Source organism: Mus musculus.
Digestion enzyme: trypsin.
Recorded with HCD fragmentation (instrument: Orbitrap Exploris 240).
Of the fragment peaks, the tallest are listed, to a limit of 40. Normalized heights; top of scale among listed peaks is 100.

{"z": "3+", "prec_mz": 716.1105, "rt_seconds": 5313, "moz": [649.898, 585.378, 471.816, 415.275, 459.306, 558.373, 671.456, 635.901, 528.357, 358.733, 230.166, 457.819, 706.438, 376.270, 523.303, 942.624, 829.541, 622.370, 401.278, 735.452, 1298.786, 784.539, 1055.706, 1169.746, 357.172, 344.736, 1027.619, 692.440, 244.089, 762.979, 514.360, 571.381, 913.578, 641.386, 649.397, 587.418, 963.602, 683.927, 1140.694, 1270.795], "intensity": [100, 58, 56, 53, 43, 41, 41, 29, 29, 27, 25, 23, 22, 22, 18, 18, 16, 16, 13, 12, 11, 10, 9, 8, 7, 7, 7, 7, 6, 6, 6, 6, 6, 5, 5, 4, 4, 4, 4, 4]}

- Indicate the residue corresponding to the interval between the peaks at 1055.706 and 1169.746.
  Observed 114.040, residue mass 114.043, matched to asparagine (N).

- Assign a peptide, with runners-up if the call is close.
  [+229.1629]-K[+229.1629]ELIINEILVM[+15.9949]K[+229.1629]
Est. probability: 99%

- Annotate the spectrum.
  y1: 376.270
y2: 523.303
y3: 622.370
y4: 735.452
b1: 587.418
b2++: 358.733
b3: 829.541
b3++: 415.275
b4: 942.624
b4++: 471.816
b5: 1055.706
b5++: 528.357
b6: 1169.746
b6++: 585.378
b7: 1298.786
b7++: 649.898
b8++: 706.438
b9++: 762.979
y2-CH4SO: 459.306
y3-CH4SO: 558.373
y4-CH4SO: 671.456
y5-CH4SO: 784.539
y6-CH4SO: 913.578
y7-CH4SO: 1027.619
y8-CH4SO: 1140.694
b7-NH3++: 641.386
a7: 1270.795
internal-NE: 244.089
internal-INE: 357.172
intact tag: 230.166

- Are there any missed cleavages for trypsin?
  The chain stayed uncut after K1, which makes 1.

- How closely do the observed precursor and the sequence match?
  Calculated m/z: 716.1211; error: -14.8 ppm.

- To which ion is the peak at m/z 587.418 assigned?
  The peak at m/z 587.418 comes from b1, that is, the first residue (K), charge 1+.

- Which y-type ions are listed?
  y1, y2, y3 and y4.